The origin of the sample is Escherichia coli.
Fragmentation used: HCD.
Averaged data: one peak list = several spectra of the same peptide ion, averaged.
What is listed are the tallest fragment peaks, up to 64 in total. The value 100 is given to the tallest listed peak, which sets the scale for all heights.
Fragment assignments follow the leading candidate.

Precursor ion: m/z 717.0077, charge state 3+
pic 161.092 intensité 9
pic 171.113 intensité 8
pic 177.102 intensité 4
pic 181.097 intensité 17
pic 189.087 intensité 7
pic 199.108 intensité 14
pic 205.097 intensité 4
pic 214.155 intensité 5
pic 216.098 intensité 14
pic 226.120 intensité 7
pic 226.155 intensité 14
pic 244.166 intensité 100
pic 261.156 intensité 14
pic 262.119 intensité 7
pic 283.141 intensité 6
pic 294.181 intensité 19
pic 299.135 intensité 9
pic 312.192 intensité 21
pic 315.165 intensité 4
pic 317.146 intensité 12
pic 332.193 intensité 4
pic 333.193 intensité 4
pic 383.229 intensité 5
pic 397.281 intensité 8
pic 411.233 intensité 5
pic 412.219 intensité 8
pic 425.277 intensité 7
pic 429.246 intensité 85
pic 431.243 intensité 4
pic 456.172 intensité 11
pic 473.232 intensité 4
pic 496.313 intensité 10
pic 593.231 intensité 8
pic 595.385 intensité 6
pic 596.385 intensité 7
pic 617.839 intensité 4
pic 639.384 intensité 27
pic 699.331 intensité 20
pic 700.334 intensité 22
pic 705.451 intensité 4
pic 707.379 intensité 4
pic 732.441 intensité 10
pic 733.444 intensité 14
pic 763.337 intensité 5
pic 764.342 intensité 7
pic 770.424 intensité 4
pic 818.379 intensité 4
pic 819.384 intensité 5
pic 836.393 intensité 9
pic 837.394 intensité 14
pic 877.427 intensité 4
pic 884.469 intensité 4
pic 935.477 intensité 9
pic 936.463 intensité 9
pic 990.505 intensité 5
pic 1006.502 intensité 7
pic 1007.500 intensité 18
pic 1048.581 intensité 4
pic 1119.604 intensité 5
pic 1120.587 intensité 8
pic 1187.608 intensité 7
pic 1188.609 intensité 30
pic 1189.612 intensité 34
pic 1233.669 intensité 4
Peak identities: 261.156 (y2) | 332.193 (y3) | 429.246 (y4) | 639.384 (y6) | 770.424 (y7) | 884.469 (y8) | 189.087 (b2) | 317.146 (b3) | 315.165 (y3-NH3) | 411.233 (y4-H2O) | 299.135 (b3-H2O) | 412.219 (b4-H2O) | 161.092 (a2) | 283.141 (internal PAN)
Peptide call: TSQLVSQIC(gsh)NMPIPANK
P(correct): 99%
Also possible: n/a
Molecular formula: C88H149N25O31S3
Theoretical neutral mass: 2148.0013 Da
Matched intensity: 26%
Cleavages seen: 8 of 16
Protein match: 2-isopropylmalate synthase (leuA, P09151)
Protein positions: 269-285